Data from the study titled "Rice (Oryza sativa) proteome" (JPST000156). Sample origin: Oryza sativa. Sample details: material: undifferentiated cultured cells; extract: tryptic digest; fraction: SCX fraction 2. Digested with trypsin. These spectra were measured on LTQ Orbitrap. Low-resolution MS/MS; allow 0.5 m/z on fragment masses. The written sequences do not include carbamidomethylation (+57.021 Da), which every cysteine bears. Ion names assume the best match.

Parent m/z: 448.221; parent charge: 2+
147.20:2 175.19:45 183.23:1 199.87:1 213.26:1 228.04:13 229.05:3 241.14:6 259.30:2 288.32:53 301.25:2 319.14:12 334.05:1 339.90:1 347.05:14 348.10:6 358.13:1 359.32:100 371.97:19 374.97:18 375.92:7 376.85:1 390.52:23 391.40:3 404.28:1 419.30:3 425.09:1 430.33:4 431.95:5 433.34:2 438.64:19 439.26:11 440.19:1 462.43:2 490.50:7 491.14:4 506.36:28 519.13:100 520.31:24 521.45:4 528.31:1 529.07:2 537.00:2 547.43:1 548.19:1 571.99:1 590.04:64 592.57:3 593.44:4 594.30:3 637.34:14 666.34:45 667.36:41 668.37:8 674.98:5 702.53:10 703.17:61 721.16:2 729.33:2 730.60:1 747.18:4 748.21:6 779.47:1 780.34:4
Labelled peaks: y1 +R = 175.19 | y2 +I = 288.32 | y3 +A = 359.32 | y4 +F = 506.36 | y5 +M = 637.34 | y5++ = 319.14 | y6-H2O++ = 374.97 | b2-H2O = 241.14 | parent-H2O++ = 439.26
Possible sequences: {"EEMFAIR": "95%"}
Modifications: none
Formula: C39H62N10O12S
Monoisotopic mass: 894.4269 Da
Measured neutral mass: 894.427 Da
Order not fixed by the main ion series: none